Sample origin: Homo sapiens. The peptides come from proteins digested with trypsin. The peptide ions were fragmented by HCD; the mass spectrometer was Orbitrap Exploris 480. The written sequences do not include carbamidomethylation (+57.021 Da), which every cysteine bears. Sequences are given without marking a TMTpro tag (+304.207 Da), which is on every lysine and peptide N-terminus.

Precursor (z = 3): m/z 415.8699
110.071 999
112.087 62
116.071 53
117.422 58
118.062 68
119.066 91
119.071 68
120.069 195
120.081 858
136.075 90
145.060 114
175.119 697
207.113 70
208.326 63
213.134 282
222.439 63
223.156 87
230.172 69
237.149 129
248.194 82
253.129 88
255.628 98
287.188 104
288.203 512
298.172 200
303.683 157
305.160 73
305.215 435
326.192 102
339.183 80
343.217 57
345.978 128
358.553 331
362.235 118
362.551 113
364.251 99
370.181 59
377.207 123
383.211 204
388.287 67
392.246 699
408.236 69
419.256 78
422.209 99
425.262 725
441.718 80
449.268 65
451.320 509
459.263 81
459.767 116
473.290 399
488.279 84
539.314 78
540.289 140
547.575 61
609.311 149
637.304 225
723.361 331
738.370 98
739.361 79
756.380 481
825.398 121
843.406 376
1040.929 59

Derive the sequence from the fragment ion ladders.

Taking the precursor at m/z 415.8699 with its charge of 3+, we get a neutral mass of 1244.588 Da.

y ladder as read from the C-terminus, with water plus a proton (19.018) as the base:
y1 175.119: +156.101 = R
y2 288.203: +113.084 = L/I
y3 425.262: +137.059 = H
y4 540.289: +115.027 = D
From the last y ion to the intact peptide (MH+): 705.31 = an unread stretch

The b series is read from the N-terminus and starts from a proton (1.007):
b1 392.246: +391.239 = S with the terminal +304.21
b2 539.314: +147.068 = F

Given the precursor mass, the b ion at 539.314 and the y ion at 540.289 break bonds that are 167.00 apart: S(+79.97)

Result: SFS[+79.9663]DHIR, 1244.588 Da (calculated). The masses do not tell L from I, so that choice is not read from the ladders.

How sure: 0.99
Fragment matches: imm H = 110.07, imm F = 120.08, y3 = 425.26, b1 = 392.25, y1 = 175.12, y2 = 288.20, y6-H3PO4 = 756.38, cleaved tag = 305.22, b4-H3PO4 = 723.36, y3++ = 213.13, precursor-H3PO4+++ = 383.21, y5-H3PO4 = 609.31, y4 = 540.29, a1 = 364.25, b2 = 539.31, y5-H3PO4++ = 305.16, y3-NH3 = 408.24, imm R-NH3 = 112.09